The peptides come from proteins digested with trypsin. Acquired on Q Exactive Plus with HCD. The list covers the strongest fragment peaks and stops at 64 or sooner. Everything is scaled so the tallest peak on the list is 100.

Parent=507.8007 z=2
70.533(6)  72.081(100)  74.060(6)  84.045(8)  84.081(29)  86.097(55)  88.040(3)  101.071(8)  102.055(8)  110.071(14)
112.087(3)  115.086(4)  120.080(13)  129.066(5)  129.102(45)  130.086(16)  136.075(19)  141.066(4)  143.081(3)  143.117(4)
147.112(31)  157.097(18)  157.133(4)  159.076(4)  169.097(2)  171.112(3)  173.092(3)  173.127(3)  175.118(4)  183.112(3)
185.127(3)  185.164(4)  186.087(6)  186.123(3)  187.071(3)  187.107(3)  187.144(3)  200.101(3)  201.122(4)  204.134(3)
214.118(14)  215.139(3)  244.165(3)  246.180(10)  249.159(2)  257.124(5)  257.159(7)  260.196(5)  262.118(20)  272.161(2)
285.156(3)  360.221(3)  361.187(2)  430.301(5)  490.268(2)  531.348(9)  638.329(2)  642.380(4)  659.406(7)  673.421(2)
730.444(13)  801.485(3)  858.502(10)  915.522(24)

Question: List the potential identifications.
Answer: VGGAAQTGLIK [0.99]

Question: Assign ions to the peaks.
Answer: 72.081 immonium V; 74.060 immonium T; 84.045 immonium Q-NH3; 84.081 immonium K-NH3; 86.097 immonium L/I; 101.071 immonium Q; 115.086 int. AA-CO; 129.066 int. GA; 129.102 a2+; 130.086 y1-NH3+; 141.066 int. TG-H2O; 143.081 int. AA; 143.117 int. GL-CO; 147.112 y1+; 157.097 b2+; 159.076 int. TG; 171.112 int. GL; 186.087 int. GGA; 186.123 a3+; 200.101 int. AQ; 214.118 b3+; 257.124 int. GGAA; 257.159 a4+; 260.196 y2+; 272.161 int. TGL; 285.156 b4+; 430.301 y4+; 531.348 y5+; 642.380 y6-NH3+; 659.406 y6+; 730.444 y7+; 801.485 y8+; 858.502 y9+; 915.522 y10+

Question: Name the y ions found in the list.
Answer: y1, y2, y4, y5, y6, y7, y8, y9 and y10.

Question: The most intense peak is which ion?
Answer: m/z 72.081 is due to immonium V, that is, the immonium ion of valine.

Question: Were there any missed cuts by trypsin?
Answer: None.

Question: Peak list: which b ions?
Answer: b2, b3 and b4.